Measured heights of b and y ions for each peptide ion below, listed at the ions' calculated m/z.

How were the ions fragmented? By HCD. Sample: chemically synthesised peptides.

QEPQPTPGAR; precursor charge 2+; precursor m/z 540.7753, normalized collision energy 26
258.108   220 (b(2))
299.669   10 (y(6)^2)
355.161   30 (b(3))
400.230   100 (y(4))
412.225   999 (y(8)^2)
483.220   20 (b(4))
501.278   20 (y(5))
598.331   619 (y(6))
726.389   30 (y(7))
823.442   589 (y(8))

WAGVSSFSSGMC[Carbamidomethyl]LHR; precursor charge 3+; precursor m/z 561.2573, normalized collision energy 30
175.119   549 (y(1))
258.124   260 (b(2))
312.178   280 (y(2))
315.145   240 (b(3))
387.181   80 (y(6)^2)
425.262   90 (y(3))
430.697   270 (y(7)^2)
474.213   230 (y(8)^2)
547.747   310 (y(9)^2)
585.293   400 (y(4))
591.263   350 (y(10)^2)
634.779   749 (y(11)^2)
684.313   100 (y(12)^2)
712.824   579 (y(13)^2)
716.333   240 (y(5))
748.343   500 (y(14)^2)
773.355   609 (y(6))
860.387   789 (y(7))
947.419   999 (y(8))
1094.487   400 (y(9))
1181.519   90 (y(10))
1268.551   90 (y(11))

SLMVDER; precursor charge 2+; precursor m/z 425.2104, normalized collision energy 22
175.119   10 (y(1))
201.123   380 (b(2))
304.162   150 (y(2))
325.152   150 (y(5)^2)
332.164   70 (b(3))
381.694   30 (y(6)^2)
419.188   150 (y(3))
431.232   10 (b(4))
518.257   320 (y(4))
649.297   999 (y(5))

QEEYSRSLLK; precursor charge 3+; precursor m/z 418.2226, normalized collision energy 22
147.113   190 (y(1))
258.108   30 (b(2))
260.197   60 (y(2))
308.711   60 (y(5)^2)
352.227   729 (y(6)^2)
373.281   10 (y(3))
433.758   999 (y(7)^2)
460.313   50 (y(4))
497.235   30 (b(8)^2)
498.280   959 (y(8)^2)
553.777   140 (b(9)^2)
562.801   230 (y(9)^2)

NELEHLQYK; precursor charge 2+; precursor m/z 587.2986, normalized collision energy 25
147.113   285 (y(1))
244.093   999 (b(2))
310.176   428 (y(2))
357.177   428 (b(3))
438.235   143 (y(3))
465.756   571 (y(7)^2)
530.277   285 (y(8)^2)
551.319   285 (y(4))
688.378   428 (y(5))
817.420   428 (y(6))
864.421   143 (b(7))
930.504   571 (y(7))

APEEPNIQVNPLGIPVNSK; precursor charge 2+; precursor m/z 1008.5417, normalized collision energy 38
147.113   40 (y(1))
169.097   100 (b(2))
234.145   100 (y(2))
298.140   120 (b(3))
348.188   280 (y(3))
427.182   100 (b(4))
447.256   50 (y(4))
544.309   999 (y(5))
638.278   30 (b(6))
657.393   40 (y(6))
714.414   90 (y(7))
751.362   40 (b(7))
879.421   40 (b(8))
924.551   130 (y(9))
978.489   20 (b(9))
1038.594   60 (y(10))
1092.532   30 (b(10))
1137.663   20 (y(11))

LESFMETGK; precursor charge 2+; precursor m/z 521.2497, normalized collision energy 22
204.134   20 (y(2))
243.134   989 (b(2))
305.182   50 (y(3))
330.166   90 (b(3))
400.186   30 (y(7)^2)
434.225   50 (y(4))
464.708   10 (y(8)^2)
565.265   100 (y(5))
712.333   90 (y(6))
799.365   999 (y(7))
928.408   130 (y(8))

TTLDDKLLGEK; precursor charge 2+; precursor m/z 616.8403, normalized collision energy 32
147.113   330 (y(1))
203.103   719 (b(2))
276.155   60 (y(2))
316.187   20 (b(3))
333.177   380 (y(3))
401.737   140 (y(7)^2)
431.214   70 (b(4))
446.261   320 (y(4))
459.251   160 (y(8)^2)
515.793   839 (y(9)^2)
546.241   60 (b(5))
559.345   240 (y(5))
566.316   569 (y(10)^2)
674.336   40 (b(6))
687.440   240 (y(6))
787.420   100 (b(7))
802.467   370 (y(7))
900.504   110 (b(8))
917.494   999 (y(8))
957.525   30 (b(9))
1030.578   889 (y(9))
1086.568   30 (b(10))
1131.626   70 (y(10))

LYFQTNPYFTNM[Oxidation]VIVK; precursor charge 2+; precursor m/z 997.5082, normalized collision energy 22
147.113   60 (y(1))
246.181   150 (y(2))
277.155   110 (b(2))
359.265   100 (y(3))
424.223   70 (b(3))
552.282   90 (b(4))
653.329   140 (b(5))
719.412   60 (y(6))
767.372   270 (b(6))
785.900   110 (y(13)^2)
820.460   120 (y(7))
859.435   240 (y(14)^2)
967.528   110 (y(8))
1027.488   50 (b(8))
1227.644   999 (y(10))
1341.687   320 (y(11))
1442.735   230 (y(12))

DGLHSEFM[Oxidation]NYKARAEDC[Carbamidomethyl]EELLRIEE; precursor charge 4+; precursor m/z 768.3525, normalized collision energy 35
148.060   829 (y(1))
173.056   90 (b(2))
277.103   60 (y(2))
286.140   120 (b(3))
393.674   70 (b(7)^2)
423.199   490 (b(4))
467.192   70 (b(8)^2)
510.231   200 (b(5))
546.288   370 (y(4))
589.270   50 (b(15)^3)
627.613   170 (b(16)^3)
639.273   240 (b(6))
659.372   999 (y(5))
675.330   80 (y(16)^3)
772.456   839 (y(6))
786.342   360 (b(7))
831.394   160 (y(13)^2)
866.912   490 (y(14)^2)
901.499   629 (y(7))
929.090   130 (y(22)^3)
930.960   659 (y(15)^2)
933.377   90 (b(8))
1012.491   150 (y(16)^2)
1030.542   160 (y(8))
1069.513   240 (y(17)^2)
1190.572   150 (y(9))

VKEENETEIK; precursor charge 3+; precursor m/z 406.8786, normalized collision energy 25
147.113   360 (y(1))
228.171   80 (b(2))
243.632   10 (b(4)^2)
245.647   70 (y(4)^2)
260.197   569 (y(2))
300.653   60 (b(5)^2)
357.213   40 (b(3))
365.174   80 (b(6)^2)
367.190   10 (y(6)^2)
389.239   270 (y(3))
415.698   20 (b(7)^2)
486.256   150 (b(4))
490.287   919 (y(4))
560.280   999 (y(9)^2)
600.299   150 (b(5))
619.330   250 (y(5))
729.341   60 (b(6))
733.373   40 (y(6))
830.389   10 (b(7))
862.415   30 (y(7))
959.432   20 (b(8))
991.458   50 (y(8))